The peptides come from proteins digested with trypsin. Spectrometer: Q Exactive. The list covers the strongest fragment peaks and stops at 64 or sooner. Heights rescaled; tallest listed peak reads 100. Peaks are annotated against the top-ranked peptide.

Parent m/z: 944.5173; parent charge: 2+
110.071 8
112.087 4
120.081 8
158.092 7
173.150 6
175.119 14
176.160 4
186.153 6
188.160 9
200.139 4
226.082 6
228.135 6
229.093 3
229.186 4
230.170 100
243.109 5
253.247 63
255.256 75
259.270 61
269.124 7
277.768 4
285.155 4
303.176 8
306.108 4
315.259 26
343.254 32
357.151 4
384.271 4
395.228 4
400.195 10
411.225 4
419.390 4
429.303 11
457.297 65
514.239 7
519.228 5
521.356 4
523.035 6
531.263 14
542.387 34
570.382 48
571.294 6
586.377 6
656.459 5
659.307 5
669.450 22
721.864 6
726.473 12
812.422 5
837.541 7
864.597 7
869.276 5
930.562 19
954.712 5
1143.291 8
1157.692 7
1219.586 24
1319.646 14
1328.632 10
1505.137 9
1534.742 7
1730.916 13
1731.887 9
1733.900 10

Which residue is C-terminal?
Arginine (R)

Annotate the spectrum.
112.087 immonium R-NH3, 120.081 immonium F, 158.092 y(1)-NH3, 175.119 y(1), 200.139 internal-NL-CO, 228.135 internal-NL, 229.093 internal-NN, 230.170 tag ion, 243.109 internal-NQ, 285.155 internal-GIN, 303.176 y(2), 315.259 a(1), 343.254 b(1), 357.151 internal-NNQ, 400.195 y(3)-NH3, 429.303 a(2), 457.297 b(2), 514.239 y(4)-NH3, 531.263 y(4), 542.387 a(3), 570.382 b(3), 669.450 b(4), 726.473 b(5), 930.562 b(7), 1157.692 b(9), 1219.586 y(11)

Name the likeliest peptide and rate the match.
(tmt)-LNLVGFGINAENNQR (confidence 99%)

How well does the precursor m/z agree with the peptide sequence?
The m/z calculates to 944.5156, so the error is +1.9 ppm.